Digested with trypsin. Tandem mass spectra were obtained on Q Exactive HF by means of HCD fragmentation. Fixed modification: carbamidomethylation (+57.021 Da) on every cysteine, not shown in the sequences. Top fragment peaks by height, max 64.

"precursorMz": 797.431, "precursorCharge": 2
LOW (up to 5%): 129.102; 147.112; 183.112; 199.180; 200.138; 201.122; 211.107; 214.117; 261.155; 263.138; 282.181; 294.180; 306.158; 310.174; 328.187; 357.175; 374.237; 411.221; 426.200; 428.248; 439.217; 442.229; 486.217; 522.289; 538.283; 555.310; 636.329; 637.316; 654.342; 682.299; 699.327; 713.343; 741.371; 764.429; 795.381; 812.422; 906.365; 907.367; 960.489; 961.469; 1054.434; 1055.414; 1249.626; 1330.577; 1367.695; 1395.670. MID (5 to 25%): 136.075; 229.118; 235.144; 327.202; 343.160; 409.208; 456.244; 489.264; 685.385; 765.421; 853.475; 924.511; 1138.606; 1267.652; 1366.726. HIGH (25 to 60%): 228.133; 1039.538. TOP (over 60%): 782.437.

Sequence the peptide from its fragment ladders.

For precursor m/z 797.431 and charge 2+: neutral mass 1592.847 Da.

The y-ion series, read from the C-terminus, with a start of 19.018 (water plus a proton):
y1 147.112: +128.094 = K
y2 261.155: +114.043 = N
y3 374.237: +113.082 = L/I
y4 489.264: +115.027 = D
y6 685.385: +196.121 = a gap (could be P + V, in either order)
y7 782.437: +97.052 = P
y8 853.475: +71.038 = A
y9 924.511: +71.036 = A
y10 1039.538: +115.027 = D
y11 1138.606: +99.068 = V
y12 1267.652: +129.046 = E
y13 1366.726: +99.074 = V
Subtract the last y ion from the whole peptide (MH+): 227.13 = a gap (could be A + R, or L/I + N, or Q + V, in either order)

Stepping through the b ions from the N-terminus, beginning from a proton (1.007):
b2 228.133: +227.126 = a gap (could be A + R, or L/I + N, or Q + V, in either order)
b3 327.202: +99.069 = V
b4 456.244: +129.042 = E
b5 555.310: +99.066 = V
b 741.371: +186.061 = a gap (could be W, or A + D, or E + G, in either order)

So far the sequence reads [gap 227.126]VEVDAAP[gap 196.121]DLNK, with masses in place of the unread parts. L stands for leucine or isoleucine, which have the same mass.

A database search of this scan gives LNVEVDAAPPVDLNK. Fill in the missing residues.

The gap of 227.126 is LN, calculated 227.127.
The gap of 196.121 is PV, calculated 196.121.
The peptide's calculated mass is 1592.841 Da.

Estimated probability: 99%
Annotation: 782.44 (y7) | 1039.54 (y10) | 228.13 (b2) | 853.48 (y8) | 1138.61 (y11) | 456.24 (b4) | 924.51 (y9) | 327.20 (b3) | 1267.65 (y12) | 409.21 (int. PPVD) | 685.39 (y6) | 229.12 (int. VE) | 343.16 (int. NVE) | 489.26 (y4) | 1366.73 (y13) | 442.23 (int. NVEV) | 764.43 (y7-H2O) | 636.33 (int. PPVDLN) | 374.24 (y3) | 439.22 (b4-NH3) | 522.29 (int. PPVDL) | 214.12 (int. NV) | 294.18 (int. PPV) | 328.19 (int. VEV) | 261.16 (y2) | 129.10 (y1-H2O) | 741.37 (b7) | 211.11 (b2-NH3) | 428.25 (a4) | 795.38 (b8-NH3) | 357.18 (int. VDAA) | 555.31 (b5) | 201.12 (int. VE-CO) | 1249.63 (y12-H2O) | 147.11 (y1) | 200.14 (a2) | 310.17 (b3-NH3) | 538.28 (b5-NH3)